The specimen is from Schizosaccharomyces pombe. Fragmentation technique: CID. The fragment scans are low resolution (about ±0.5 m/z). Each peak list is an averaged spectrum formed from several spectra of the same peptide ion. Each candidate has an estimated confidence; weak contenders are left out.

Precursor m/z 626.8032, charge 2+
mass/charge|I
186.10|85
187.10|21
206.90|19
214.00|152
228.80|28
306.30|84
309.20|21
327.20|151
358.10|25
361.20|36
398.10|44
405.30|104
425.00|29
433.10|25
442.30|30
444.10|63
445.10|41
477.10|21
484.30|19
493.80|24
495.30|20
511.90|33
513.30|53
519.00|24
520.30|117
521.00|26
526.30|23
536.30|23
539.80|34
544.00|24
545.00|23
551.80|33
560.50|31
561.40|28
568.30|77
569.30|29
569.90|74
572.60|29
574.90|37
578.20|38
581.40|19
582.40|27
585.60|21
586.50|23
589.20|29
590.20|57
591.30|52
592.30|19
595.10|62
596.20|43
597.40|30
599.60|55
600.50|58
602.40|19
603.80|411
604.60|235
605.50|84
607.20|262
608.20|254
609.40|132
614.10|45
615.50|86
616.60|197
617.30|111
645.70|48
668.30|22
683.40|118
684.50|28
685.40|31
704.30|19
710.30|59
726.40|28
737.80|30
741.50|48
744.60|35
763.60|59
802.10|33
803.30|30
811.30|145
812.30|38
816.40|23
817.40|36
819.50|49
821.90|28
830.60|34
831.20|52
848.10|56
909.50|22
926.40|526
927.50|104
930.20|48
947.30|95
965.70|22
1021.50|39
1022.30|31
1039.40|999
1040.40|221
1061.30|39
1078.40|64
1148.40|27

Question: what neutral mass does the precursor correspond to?
1251.592 Da, calculated as (m/z − 1.00728) × 2.

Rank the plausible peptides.
NVLDQDYVMR
Reliability: 99%

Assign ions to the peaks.
a2: 186.10
b2: 214.00
y2: 306.30
b3-H2O: 309.20
b3: 327.20
y3: 405.30
b4: 442.30
y8 2+: 520.30
y4: 568.30
y4 isotope: 569.30
b6-NH3: 668.30
y5: 683.40
y5 isotope: 684.50
b6: 685.40
y6: 811.30
y6 isotope: 812.30
y7: 926.40
y7 isotope: 927.50
b8: 947.30
y8-H2O: 1021.50
y8: 1039.40
y8 isotope: 1040.40
b9: 1078.40

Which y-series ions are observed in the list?
y2, y3, y4, y5, y6, y7 and y8.

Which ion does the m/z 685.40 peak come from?
Identity of m/z 685.40: b6 - the first 6 residues (NVLDQD), charge 1+.